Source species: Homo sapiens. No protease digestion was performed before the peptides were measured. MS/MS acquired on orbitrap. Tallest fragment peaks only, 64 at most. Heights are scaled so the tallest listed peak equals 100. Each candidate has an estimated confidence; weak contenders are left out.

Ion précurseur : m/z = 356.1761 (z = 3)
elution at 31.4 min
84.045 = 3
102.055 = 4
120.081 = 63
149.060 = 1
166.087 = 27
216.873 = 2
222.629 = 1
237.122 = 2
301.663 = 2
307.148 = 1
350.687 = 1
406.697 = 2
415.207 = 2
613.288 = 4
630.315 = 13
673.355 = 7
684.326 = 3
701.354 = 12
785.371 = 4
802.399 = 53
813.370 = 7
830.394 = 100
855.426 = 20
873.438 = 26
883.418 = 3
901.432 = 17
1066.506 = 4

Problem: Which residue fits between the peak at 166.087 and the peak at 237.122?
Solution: Spacing 71.035 -> alanine (A), residue mass 71.037.

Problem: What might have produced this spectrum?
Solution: RMRGEAEAF
Posterior probability: 99%

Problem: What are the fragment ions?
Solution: 84.045 [E-H2O immonium], 102.055 [E immonium], 120.081 [F immonium], 166.087 [y1], 222.629 [b3 2+], 237.122 [y2], 307.148 [b5-NH3 2+], 406.697 [b7-H2O 2+], 613.288 [b5-NH3], 630.315 [b5], 673.355 [a6], 684.326 [b6-NH3], 701.354 [b6], 802.399 [a7], 813.370 [b7-NH3], 830.394 [b7], 873.438 [a8], 883.418 [b8-H2O], 901.432 [b8], 1066.506 [parent]

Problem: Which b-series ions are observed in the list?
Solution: b3, b5, b6, b7 and b8.

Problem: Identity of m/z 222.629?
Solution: For m/z 222.629, the assignment is b3 2+: the first 3 residues (RMR), charge 2+.

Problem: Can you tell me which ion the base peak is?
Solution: m/z 830.394 is b7: the first 7 residues (RMRGEAE), charge 1+.

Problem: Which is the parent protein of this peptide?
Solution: Flotillin-1 (FLOT1, O75955), residues 317 to 325.